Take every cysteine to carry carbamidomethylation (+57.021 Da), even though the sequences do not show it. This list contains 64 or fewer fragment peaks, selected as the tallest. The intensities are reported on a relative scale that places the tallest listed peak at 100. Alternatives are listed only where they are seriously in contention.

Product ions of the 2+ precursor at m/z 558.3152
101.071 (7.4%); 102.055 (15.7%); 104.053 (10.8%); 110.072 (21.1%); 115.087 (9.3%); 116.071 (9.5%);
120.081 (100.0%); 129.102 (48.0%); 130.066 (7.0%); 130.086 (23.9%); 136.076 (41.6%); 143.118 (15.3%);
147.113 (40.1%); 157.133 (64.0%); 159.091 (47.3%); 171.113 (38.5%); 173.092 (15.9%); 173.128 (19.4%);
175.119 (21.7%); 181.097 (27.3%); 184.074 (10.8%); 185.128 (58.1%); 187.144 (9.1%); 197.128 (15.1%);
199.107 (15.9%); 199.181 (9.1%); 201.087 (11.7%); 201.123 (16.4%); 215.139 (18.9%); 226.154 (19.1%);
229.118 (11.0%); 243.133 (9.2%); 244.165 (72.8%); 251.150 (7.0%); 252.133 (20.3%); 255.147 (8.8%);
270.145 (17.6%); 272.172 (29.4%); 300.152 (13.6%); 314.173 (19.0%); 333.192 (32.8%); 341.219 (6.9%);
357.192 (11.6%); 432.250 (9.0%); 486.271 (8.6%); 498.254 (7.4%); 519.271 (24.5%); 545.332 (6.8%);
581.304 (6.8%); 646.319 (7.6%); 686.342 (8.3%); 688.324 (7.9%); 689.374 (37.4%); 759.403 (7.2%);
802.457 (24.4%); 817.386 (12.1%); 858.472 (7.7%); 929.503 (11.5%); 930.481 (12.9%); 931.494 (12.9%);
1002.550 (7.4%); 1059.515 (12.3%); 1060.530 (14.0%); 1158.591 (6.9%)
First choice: LAEIGLWWK 99%
Mods: none
Theoretical neutral mass: 1114.6175 Da
Mass error: -1.5 ppm
Species: Neurospora crassa
Neutral mass: 1114.616 Da
Order not fixed by the main ion series: G5-L6
Explained peaks: 147.113 y1 | 333.192 y2 | 519.271 y3 | 689.374 y5 | 802.457 y6 | 931.494 y7 | 1002.550 y8 | 185.128 b2 | 314.173 b3 | 129.102 y1-H2O | 130.086 y1-NH3 | 157.133 a2 | 357.192 internal-GLW | 102.055 Imm-E | 159.091 Imm-W

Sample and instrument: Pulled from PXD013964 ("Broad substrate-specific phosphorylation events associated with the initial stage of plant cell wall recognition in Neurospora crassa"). The biological material was derived from Neurospora crassa. Recorded for this sample: strain: FGSC 2489; genotype: wild type; medium: Vogel's salts, pre-grown on 2% sucrose; treatment: glucomannodextrins; dose: 2 mM; time: 2 minute. Proteins were subjected to digestion with trypsin. The experiment used Q Exactive as its mass spectrometer.